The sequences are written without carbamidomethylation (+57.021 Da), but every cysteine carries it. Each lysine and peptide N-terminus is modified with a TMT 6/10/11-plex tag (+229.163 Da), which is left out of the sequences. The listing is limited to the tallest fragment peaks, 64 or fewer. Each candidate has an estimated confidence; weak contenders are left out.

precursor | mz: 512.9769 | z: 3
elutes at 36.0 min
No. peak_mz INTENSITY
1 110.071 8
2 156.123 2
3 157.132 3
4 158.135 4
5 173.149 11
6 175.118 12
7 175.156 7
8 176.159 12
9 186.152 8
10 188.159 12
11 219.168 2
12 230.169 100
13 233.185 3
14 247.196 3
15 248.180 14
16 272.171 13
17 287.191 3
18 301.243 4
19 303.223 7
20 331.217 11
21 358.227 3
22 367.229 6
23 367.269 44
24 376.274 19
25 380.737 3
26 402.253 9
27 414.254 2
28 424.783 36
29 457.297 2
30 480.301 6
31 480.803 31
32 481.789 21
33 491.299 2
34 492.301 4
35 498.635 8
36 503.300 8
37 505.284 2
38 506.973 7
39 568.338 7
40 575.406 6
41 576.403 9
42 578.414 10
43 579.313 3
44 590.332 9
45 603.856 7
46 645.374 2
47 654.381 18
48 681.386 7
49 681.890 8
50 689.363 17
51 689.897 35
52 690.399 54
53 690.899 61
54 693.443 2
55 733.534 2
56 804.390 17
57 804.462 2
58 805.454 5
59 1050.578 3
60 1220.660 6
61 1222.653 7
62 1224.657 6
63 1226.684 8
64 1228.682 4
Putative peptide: TATADDKK (99%)
PTMs: only the fixed ones | Chemical formula: C58[13C]12H120N13[15N]3O21 | Error: -2.5 ppm | Backbone bonds with an ion: 6 of 7 | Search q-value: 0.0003 | Measured neutral mass: 1535.909 Da
Fragment annotation:
- whole tag, 230.169
- a1, 303.223
- b1, 331.217
- y2(2+), 367.269
- y1, 376.274
- b2, 402.253
- y3(2+), 424.783
- b3, 503.300
- precursor-18(3+), 506.973
- y6(2+), 568.338
- y7(2+), 603.856
- b5, 689.363
- y2, 733.534
- b6, 804.390

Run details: The sample derives from Mus musculus. The protease here was trypsin. Spectra were recorded on Q Exactive Plus using HCD fragmentation.